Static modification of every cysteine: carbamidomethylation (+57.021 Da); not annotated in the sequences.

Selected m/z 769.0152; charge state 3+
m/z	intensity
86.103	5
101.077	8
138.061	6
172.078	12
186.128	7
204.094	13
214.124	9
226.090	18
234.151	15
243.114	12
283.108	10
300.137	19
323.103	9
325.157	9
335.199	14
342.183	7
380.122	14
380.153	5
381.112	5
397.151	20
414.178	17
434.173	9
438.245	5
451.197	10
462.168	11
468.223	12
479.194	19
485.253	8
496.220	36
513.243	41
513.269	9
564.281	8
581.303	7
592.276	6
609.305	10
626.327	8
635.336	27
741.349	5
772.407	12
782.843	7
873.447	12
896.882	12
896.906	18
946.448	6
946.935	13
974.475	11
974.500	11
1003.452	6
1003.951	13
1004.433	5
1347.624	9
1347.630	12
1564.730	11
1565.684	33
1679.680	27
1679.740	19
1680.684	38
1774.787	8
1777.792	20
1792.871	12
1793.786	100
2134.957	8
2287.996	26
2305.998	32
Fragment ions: 234.151 -> y2 +SK, 335.199 -> y3 +T, 635.336 -> y7, 772.407 -> y8 +H, 873.447 -> y9 +T, 974.500 -> y10 +T, 1347.630 -> y14, 1564.730 -> y16 +GC, 782.843 -> y16^2+, 1679.740 -> y17 +D, 1792.871 -> y18 +I, 896.906 -> y18^2+, 946.448 -> y19^2+ +V, 1003.452 -> y20^2+ +N, 172.078 -> b2 +GN, 300.137 -> b3 +Q, 414.178 -> b4 +N, 513.243 -> b5 +V, 626.327 -> b6 +I, 741.349 -> b7 +D, 1774.787 -> y18-H2O, 283.108 -> b3-NH3, 397.151 -> b4-NH3, 496.220 -> b5-NH3, 609.305 -> b6-NH3, 485.253 -> a5, 342.183 -> internal-QNV, 1003.951 -> y20^2+ iso1
Top hit: GNQNVIDGCGGCVTTHGSGVTSK (90%)
Modifications: only the fixed ones; Formula: C90H149N31O36S2; Monoisotopic mass: 2304.0223 Da; Precursor mass error: +0.6 ppm; Bond coverage: 13 of 22; Observed mass: 2304.024 Da; Order not shown by the fragments: G1-N2, G8-C9, G10-V13, G17-V20, S22-K23

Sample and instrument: Sample organism: Schistosoma haematobium. Conditions of this sample: run type: fraction series; strain: Egyptian strain; extract: OFFGEL fraction, trypsin digest; fraction: 16. Proteins were cut into peptides with trypsin. Instrument = TripleTOF 5600.